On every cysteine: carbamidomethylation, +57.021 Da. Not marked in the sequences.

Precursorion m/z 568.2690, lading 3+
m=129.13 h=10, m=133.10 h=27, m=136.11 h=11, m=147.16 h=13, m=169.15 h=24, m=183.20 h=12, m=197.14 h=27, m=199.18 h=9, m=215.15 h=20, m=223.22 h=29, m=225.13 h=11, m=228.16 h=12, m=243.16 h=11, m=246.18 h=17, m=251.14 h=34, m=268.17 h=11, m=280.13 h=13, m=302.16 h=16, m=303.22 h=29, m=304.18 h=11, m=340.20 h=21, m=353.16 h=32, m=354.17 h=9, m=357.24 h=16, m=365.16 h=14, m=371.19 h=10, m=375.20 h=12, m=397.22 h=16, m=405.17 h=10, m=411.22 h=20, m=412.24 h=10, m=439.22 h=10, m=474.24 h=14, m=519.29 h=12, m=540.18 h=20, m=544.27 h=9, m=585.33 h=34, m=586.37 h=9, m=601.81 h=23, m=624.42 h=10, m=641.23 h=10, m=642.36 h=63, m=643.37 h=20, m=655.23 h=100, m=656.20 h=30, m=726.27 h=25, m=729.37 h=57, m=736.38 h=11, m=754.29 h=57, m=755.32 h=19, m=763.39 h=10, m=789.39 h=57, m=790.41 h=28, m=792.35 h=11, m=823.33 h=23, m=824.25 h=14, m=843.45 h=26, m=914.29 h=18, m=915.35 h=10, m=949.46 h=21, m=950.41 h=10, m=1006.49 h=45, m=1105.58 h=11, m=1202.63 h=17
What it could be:
- HICEDVCFGPLEVK - confident, 99%
Mods: only the fixed ones; Precursor mass error: -0.2 ppm; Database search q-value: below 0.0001; From protein: Threonine synthase (Tery_4348, Q10WN4); Taxon: Trichodesmium erythraeum; Stretches of unproven order: H1-I2, P10-L11
Identified fragments: 147.16 -> y1 | 223.22 -> a2 | 228.16 -> y2-18 | 246.18 -> y2 | 251.14 -> b2 | 357.24 -> y3-18 | 375.20 -> y3 | 411.22 -> b3 | 540.18 -> b4 | 585.33 -> y5 | 586.37 -> y5 iso1 | 642.36 -> y6 | 643.37 -> y6 iso1 | 655.23 -> b5 | 656.20 -> b5 iso1 | 729.37 -> b12^2+ | 736.38 -> b6-18 | 754.29 -> b6 | 755.32 -> b6 iso1 | 789.39 -> y7 | 790.41 -> y7 iso1 | 914.29 -> b7 | 915.35 -> b7 iso1 | 949.46 -> y8 | 950.41 -> y8 iso1

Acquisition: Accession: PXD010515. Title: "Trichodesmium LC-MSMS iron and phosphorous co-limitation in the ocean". organism=Trichodesmium erythraeum IMS101. Sample details: strain: IMS101. Enzyme used for proteolysis: trypsin. Instrument for these spectra: Orbitrap Fusion. Low-resolution MS/MS; allow 0.5 m/z on fragment masses.